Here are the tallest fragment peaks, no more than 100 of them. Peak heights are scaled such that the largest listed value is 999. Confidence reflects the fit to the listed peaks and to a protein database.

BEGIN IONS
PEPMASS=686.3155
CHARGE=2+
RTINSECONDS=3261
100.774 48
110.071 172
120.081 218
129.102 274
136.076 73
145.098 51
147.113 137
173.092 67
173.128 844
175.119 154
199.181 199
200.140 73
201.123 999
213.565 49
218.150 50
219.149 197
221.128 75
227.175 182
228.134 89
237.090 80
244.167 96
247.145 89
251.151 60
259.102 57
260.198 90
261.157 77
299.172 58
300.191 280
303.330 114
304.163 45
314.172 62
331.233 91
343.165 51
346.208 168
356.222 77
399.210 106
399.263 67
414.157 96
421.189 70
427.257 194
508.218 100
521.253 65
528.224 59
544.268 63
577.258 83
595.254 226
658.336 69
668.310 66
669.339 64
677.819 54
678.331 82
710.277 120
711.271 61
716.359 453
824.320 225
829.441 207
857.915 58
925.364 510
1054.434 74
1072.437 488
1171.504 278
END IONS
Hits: {"SIVFTNDSSC[Carbamidomethyl]NK": 0.99}
Formula: C56H90N16O22S
Calculated monoisotopic mass: 1370.6136 Da
Explained intensity: 55%
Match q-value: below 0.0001
Residues whose order the peaks leave open: S1-I2
Fragment ions: {"120.081": "immonium F", "129.102": "y_1-H2O", "147.113": "y_1", "173.128": "a_2", "201.123": "b_2", "219.149": "int(VF-CO)", "247.145": "int(VF)", "261.157": "y_2", "300.191": "b_3", "421.189": "y_3", "508.218": "y_4", "595.254": "y_5", "710.277": "y_6", "824.320": "y_7", "925.364": "y_8", "1054.434": "y_9-H2O", "1072.437": "y_9", "1171.504": "y_10"}

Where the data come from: Peptides were produced with trypsin as the protease. Fragmentation was carried out by HCD.